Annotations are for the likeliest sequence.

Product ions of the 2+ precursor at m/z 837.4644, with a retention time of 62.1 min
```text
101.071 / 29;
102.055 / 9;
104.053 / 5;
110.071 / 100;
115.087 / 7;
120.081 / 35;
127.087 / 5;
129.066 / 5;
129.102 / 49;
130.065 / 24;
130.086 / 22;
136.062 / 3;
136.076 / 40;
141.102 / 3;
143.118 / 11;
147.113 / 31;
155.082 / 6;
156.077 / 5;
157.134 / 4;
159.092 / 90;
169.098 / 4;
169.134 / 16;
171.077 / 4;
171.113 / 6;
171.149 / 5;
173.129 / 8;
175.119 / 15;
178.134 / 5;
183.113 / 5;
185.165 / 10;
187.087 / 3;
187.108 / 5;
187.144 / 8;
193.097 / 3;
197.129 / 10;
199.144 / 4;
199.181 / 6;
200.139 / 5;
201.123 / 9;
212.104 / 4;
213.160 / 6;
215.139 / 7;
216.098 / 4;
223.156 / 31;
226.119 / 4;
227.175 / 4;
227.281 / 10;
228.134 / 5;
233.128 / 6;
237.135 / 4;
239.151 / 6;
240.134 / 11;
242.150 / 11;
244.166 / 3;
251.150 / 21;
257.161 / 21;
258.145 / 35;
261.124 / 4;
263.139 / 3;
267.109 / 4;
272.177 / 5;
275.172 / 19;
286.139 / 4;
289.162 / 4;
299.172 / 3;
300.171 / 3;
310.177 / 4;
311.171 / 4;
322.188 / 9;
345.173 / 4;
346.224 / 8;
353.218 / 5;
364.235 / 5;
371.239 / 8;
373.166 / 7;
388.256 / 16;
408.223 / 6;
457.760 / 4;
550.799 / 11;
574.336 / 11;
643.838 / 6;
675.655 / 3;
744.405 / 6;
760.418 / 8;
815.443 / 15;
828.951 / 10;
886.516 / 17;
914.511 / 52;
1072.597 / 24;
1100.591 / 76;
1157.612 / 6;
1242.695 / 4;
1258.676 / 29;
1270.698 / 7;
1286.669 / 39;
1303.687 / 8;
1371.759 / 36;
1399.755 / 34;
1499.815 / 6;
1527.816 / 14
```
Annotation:
- 159.09: Imm-W
- 1100.59: b9
- 914.51: b8
- 129.10: y1-H2O
- 1286.67: b10
- 1371.76: a11
- 258.15: y2-NH3
- 120.08: Imm-F
- 1399.76: b11
- 147.11: y1
- 101.07: Imm-Q
- 1258.68: a10
- 1072.60: a9
- 130.09: y1-NH3
- 257.16: y2-H2O
- 275.17: y2
- 886.52: a8
- 388.26: y3
- 815.44: b7
- 1527.82: b12
- 550.80: b9 2+
- 242.15: internal LQ
- 143.12: internal AV-CO
- 574.34: y4
- 197.13: b2-H2O
- 828.95: p-NH3 2+
- 102.06: Imm-E
- 1303.69: y10
- 371.24: b3
- 760.42: y5
- 187.14: a2
- 215.14: b2
- 373.17: internal WW
- 1499.82: a12
- 744.41: b6
- 171.11: internal AV
- 408.22: b7 2+
- 643.84: b10 2+
- 272.18: internal WL-CO
- 457.76: b8 2+
- 345.17: internal WW-CO
- 300.17: internal WL
Candidate sequences:
* TLRPFEAVWWLQK	0.99
Elemental formula: C82H120N20O18 | Monoisotopic mass: 1672.9089 Da | Cleavages seen: 9 of 12 | Peptide ends: one end was not made by the enzyme | Order not shown by the fragments: T1-L2, P4-E6

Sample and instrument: The protease here was trypsin. Spectra were acquired by HCD fragmentation.